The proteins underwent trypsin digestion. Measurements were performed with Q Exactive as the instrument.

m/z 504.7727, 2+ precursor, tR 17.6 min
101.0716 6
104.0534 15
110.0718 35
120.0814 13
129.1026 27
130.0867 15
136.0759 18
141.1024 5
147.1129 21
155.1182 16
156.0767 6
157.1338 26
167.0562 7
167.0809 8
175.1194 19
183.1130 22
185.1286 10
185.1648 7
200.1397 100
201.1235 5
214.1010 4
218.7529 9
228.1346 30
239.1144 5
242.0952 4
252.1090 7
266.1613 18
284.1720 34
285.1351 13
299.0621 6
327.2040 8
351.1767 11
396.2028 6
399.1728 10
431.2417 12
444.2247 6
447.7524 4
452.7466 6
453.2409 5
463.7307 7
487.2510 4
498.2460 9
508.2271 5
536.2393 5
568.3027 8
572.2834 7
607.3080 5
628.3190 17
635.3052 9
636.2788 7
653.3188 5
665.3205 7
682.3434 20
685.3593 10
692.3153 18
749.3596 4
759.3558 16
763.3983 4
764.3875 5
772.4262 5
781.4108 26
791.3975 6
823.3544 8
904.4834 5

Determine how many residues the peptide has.
It contains 8 residues.

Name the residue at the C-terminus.
Lysine, symbol K.

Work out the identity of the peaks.
y1 +K at 147.1129; y2 +H at 284.1720; y3 +F at 431.2417; y4 +H at 568.3027; y5 +N at 682.3434; y6 +V at 781.4108; y7^2 +L at 447.7524; b2 +NL at 228.1346; b3 +V at 327.2040; y1-18 at 129.1026; y1-17 at 130.0867; y2-18 at 266.1613; y5-17 at 665.3205; y6-17 at 764.3875; a2 at 200.1397; int NH at 252.1090; int HF at 285.1351; int VNH at 351.1767; int VNHF at 498.2460; int NHFH at 536.2393; imm(H) at 110.0718; imm(F) at 120.0814

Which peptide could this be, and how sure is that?
NLVNHFHK
Certainty: firm

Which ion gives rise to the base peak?
The ion observed at m/z 200.1397 is a2. It represents the first 2 residues (NL), charge 1+, minus CO.

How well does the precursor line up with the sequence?
Against the calculated m/z of 504.7723, the error is +0.7 ppm.

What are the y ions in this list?
y1, y2, y3, y4, y5, y6 and y7.

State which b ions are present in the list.
b2 and b3.